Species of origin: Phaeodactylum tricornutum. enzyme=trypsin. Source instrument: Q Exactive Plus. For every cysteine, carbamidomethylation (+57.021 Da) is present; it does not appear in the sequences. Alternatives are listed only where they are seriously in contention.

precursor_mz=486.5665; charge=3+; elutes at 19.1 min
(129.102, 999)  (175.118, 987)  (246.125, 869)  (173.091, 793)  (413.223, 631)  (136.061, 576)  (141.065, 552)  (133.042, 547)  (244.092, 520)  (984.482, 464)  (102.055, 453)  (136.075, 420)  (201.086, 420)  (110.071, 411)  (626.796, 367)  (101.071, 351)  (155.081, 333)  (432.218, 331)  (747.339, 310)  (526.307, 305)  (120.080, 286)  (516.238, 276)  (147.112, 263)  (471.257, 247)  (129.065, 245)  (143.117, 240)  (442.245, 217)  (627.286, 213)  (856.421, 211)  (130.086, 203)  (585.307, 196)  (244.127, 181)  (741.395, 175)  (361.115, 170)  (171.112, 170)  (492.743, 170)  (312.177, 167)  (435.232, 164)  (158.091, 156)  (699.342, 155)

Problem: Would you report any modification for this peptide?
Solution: Nope.

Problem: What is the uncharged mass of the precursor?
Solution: Result 1456.678 Da; calc: (m/z − 1.00728) × 3.

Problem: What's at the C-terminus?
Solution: The residue is arginine (R).

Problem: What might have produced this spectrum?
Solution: AECIGADNTITHR
Probability: 0.99
Could also be: none in contention

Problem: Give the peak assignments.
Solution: 102.055 [Imm-E] | 110.071 [Imm-H] | 133.042 [Imm-C(cam)] | 158.091 [y1-NH3+] | 173.091 [a2+] | 175.118 [y1+] | 201.086 [b2+] | 244.092 [int(GAD)] | 312.177 [y2+] | 361.115 [b3+] | 413.223 [y3+] | 492.743 [y9++] | 526.307 [y4+] | 741.395 [y6+] | 856.421 [y7+] | 984.482 [y9+]